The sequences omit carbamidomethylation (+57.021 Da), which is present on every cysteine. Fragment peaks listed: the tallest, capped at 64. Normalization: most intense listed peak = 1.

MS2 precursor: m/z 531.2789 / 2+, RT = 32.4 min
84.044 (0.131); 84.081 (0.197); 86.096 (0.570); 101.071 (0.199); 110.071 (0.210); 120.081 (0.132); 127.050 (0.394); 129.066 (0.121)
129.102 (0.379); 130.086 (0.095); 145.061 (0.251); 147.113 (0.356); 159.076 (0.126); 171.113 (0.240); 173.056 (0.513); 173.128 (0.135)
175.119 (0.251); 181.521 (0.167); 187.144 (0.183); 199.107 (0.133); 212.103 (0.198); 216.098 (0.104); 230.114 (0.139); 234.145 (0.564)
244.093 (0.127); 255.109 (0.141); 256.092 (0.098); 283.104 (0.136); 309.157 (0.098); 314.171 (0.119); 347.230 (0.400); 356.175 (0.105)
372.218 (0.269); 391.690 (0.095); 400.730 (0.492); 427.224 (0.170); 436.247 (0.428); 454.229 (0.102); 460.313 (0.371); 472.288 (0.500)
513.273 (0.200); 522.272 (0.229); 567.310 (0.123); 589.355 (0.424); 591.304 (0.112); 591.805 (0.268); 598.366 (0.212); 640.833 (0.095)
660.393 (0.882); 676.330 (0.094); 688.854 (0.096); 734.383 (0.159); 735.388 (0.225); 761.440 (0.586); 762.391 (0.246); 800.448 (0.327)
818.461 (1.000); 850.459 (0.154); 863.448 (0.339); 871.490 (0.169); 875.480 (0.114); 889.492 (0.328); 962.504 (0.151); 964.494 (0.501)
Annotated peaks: 147.113 = y1 +K; 234.145 = y2 +S; 347.230 = y3 +L; 460.313 = y4 +L; 589.355 = y5 +E; 660.393 = y6 +A; 761.440 = y7 +T; 818.461 = y8 +G; 889.492 = y9 +A; 173.056 = b2 +GD; 244.093 = b3 +A; 129.102 = y1-H2O; 130.086 = y1-NH3; 372.218 = y7-H2O++; 800.448 = y8-H2O; 400.730 = y8-H2O++; 871.490 = y9-H2O; 436.247 = y9-H2O++; 283.104 = b4-H2O; 145.061 = a2; 216.098 = a3; 522.272 = precursor-H2O++; 101.071 = AG-CO internal; 129.066 = AG internal; 159.076 = GT internal; 212.103 = AGT-H2O internal; 230.114 = AGT internal; 314.171 = AEL internal; 84.044 = imm. E-H2O; 84.081 = imm. K-NH3; 86.096 = imm. L/I
Ranked matches:
1. GDAGTAELLSK 0.99
Mods: none
Chemical formula: C44H76N12O18
Calculated mass: 1060.5401 Da
Share of listed intensity explained: 62%
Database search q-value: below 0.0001
Source protein: Noc2p family protein (TGME49_260320, S8F1C8)
Residues the ladder does not order: G1-D2

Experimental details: The biological source of the sample is Toxoplasma gondii ME49. Recorded for this sample: strain: ME49; extract: in-gel tryptic digest. Proteins were digested with trypsin. Spectra from Orbitrap Eclipse.